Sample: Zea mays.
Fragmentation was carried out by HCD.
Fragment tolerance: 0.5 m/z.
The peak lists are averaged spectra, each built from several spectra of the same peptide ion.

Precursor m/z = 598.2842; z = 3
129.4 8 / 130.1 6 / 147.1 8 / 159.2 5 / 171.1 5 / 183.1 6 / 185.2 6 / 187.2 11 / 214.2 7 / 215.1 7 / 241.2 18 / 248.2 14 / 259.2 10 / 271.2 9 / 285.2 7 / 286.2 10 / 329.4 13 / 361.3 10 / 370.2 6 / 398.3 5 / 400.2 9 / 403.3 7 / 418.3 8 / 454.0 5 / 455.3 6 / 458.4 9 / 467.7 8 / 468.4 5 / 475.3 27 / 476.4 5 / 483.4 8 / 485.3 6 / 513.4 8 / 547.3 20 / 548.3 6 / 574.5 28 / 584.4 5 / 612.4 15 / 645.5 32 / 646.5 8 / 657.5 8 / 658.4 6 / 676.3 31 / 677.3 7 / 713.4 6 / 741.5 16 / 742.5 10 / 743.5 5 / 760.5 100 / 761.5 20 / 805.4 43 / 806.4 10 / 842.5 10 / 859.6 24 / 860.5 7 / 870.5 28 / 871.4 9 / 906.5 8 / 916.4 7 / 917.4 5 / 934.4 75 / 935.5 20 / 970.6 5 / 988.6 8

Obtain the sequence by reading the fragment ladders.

The precursor ion (m/z 598.2842, charge 3+) has a neutral mass of 1791.831 Da.

Series: y; read from: C-terminus; start: water plus a proton (19.018):
y1 147.1: +128.1 = K/Q
y2 248.2: +101.1 = T
y3 361.3: +113.1 = L/I
y4 475.3: +114.0 = N
y5 574.5: +99.2 = V
y6 645.5: +71.0 = A
y7 760.5: +115.0 = D
y8 859.6: +99.1 = V
y9 988.6: +129.0 = E
Going from the last y ion to the whole peptide (MH+): 804.2 = unidentified residues

b series, N-terminal end first, starting from the mass of a proton (1.007):
b2 271.2: +270.2 = a gap that could be N + R
b3 418.3: +147.1 = maybe F, or M(+15.99)
b4 547.3: +129.0 = E
b5 676.3: +129.0 = E
b6 805.4: +129.1 = E
b7 934.4: +129.0 = E

From these steps alone: (270.2 Da)(147.1 Da)EEEEVDAVNLT(K/Q). Any L could be I.

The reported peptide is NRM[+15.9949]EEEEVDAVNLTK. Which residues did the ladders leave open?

270.2 Da is NR, whose residues add up to 270.144.
147.1 Da is M[+15.9949], whose residues add up to 147.035.
The peptide's calculated mass is 1791.831 Da.

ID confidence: confident
Fragment matches:
147.1: y1
248.2: y2
271.2: b2
361.3: y3
400.2: b3-H2O
403.3: b6++
418.3: b3
467.7: b7++
475.3: y4
476.4: y4 13C
547.3: b4
548.3: b4 13C
574.5: y5
645.5: y6
646.5: y6 13C
676.3: b5
677.3: b5 13C
760.5: y7
761.5: y7 13C
805.4: b6
806.4: b6 13C
859.6: y8
860.5: y8 13C
916.4: b7-H2O
934.4: b7
935.5: b7 13C
970.6: y9-H2O
988.6: y9